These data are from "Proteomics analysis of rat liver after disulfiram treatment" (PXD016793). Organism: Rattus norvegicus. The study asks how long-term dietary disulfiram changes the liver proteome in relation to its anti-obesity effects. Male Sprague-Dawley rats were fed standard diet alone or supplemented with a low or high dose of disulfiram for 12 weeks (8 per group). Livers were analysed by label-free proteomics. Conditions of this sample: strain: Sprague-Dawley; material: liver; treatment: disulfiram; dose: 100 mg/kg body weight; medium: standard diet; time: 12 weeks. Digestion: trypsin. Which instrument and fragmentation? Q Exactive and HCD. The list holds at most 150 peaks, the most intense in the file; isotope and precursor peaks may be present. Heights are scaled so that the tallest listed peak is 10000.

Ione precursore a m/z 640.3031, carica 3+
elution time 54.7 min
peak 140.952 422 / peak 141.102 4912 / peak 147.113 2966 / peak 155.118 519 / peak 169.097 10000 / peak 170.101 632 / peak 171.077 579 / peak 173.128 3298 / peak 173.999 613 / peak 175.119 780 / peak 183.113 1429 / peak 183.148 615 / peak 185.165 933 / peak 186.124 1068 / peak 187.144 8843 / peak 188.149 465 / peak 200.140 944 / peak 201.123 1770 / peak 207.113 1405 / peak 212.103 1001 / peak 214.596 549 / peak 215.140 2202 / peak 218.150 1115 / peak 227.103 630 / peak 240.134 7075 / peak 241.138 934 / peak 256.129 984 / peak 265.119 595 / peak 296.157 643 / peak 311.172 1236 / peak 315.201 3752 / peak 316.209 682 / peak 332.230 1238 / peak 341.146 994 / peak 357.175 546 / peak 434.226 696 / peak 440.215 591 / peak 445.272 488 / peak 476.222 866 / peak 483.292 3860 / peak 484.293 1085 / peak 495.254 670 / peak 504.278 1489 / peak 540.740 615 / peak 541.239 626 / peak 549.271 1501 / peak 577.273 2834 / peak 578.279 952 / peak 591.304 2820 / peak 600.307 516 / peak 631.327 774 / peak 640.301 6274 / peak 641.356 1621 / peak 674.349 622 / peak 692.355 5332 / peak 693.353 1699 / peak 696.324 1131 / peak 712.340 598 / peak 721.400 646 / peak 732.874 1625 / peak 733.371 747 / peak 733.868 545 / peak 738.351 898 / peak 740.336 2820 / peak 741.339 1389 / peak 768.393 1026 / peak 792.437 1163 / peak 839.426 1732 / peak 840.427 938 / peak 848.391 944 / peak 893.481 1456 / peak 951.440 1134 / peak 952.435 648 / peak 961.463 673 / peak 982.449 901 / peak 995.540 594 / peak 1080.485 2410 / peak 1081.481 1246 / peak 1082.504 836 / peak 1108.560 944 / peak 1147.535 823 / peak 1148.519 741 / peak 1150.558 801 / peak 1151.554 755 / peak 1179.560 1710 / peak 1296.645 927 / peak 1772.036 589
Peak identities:
p+++ 640.301
y7 692.355
y3-NH3 315.201
y1 147.113
b5 577.273
y6 591.304
b6 740.336
b9 1080.485
y8 839.426
y11 1179.560
y7 iso1 693.353
y5 504.278
b2 183.113
b6 iso1 741.339
b9 iso1 1081.481
y3 332.230
b3 311.172
b8 951.440
PNE internal 341.146
b5 iso1 578.279
y8 iso1 840.427
b8++ 476.222
y10 1082.504
b8 iso1 952.435
y6++ 296.157
b9++ iso1 541.239
y7-H2O 674.349
b9++ 540.740
a6 712.340
b4 440.215
a2 155.118
Assignment: [Delta:H(2)C(2)]-VGQEHYPNEFTSGDGKK
Confidence in the match: high, 90%
PTMs: an acetaldehyde adduct on the N-terminus
Monoisotopic mass: 1917.8857 Da
Precursor error: +0.9 ppm
Intensity explained: 39%
Bond coverage: 13 of 16
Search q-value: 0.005
Organism: Rattus norvegicus
Neutral mass: 1917.887 Da